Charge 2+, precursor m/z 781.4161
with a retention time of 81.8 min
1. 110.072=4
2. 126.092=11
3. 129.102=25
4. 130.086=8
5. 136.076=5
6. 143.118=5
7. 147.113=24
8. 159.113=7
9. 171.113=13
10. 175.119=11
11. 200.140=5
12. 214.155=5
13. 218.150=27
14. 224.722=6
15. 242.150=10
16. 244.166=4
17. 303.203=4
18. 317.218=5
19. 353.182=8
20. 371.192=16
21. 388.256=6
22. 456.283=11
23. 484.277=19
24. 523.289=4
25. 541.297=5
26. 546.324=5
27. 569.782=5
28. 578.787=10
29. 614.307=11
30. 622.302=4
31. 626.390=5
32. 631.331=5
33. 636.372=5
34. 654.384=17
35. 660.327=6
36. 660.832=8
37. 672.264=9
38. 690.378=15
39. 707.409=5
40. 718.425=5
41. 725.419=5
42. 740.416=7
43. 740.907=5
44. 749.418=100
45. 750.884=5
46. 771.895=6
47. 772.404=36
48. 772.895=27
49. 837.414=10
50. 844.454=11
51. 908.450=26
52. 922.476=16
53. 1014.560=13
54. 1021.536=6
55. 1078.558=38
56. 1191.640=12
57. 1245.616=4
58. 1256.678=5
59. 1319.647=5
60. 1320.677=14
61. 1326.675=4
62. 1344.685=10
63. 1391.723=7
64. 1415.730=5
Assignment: (+42.01)-KAEIGIAM(+15.99)GSGTAVAK
Reliability: 90%
Other candidates: none
Theoretical neutral mass: 1560.8181 Da
Error: -0.3 ppm
Intensity explained: 78%
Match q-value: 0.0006
Residues the ladder does not order: G9-S10, G11-T12
Peak annotations:
  129.10 y1-H2O
  130.09 y1-NH3
  143.12 a1
  147.11 y1
  171.11 b1
  200.14 y2-H2O
  214.16 a2
  218.15 y2
  242.15 b2
  317.22 y3
  353.18 b3-H2O
  371.19 b3
  388.26 y4
  456.28 a4
  484.28 b4
  523.29 b5-H2O
  541.30 b5
  546.32 y6
  578.79 b12-H2O^2
  614.31 b13-H2O^2
  626.39 a6
  636.37 b6-H2O
  654.38 b6
  690.38 y8
  707.41 b7-H2O
  725.42 b7
  749.42 precursor-CH4SO^2
  772.40 precursor-H2O^2
  837.41 y9
  844.45 y10-CH4SO
  908.45 y10
  1014.56 y12-CH4SO
  1021.54 y11
  1078.56 y12
  1191.64 y13
  1245.62 b13
  1256.68 y14-CH4SO
  1320.68 y14
  1326.68 b14-H2O
  1344.69 b14
  1391.72 y15
  1415.73 b15

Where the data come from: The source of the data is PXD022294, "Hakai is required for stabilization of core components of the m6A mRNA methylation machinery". Source organism: Drosophila melanogaster. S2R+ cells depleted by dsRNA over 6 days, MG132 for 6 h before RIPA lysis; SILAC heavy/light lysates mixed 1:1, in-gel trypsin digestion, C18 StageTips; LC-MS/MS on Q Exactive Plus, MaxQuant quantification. Conditions of this sample: strain: S2R+; material: cells; genotype: control knockdown (lacZ dsRNA). Proteolysis was carried out with trypsin. Instrument: Q Exactive Plus; fragmentation: HCD.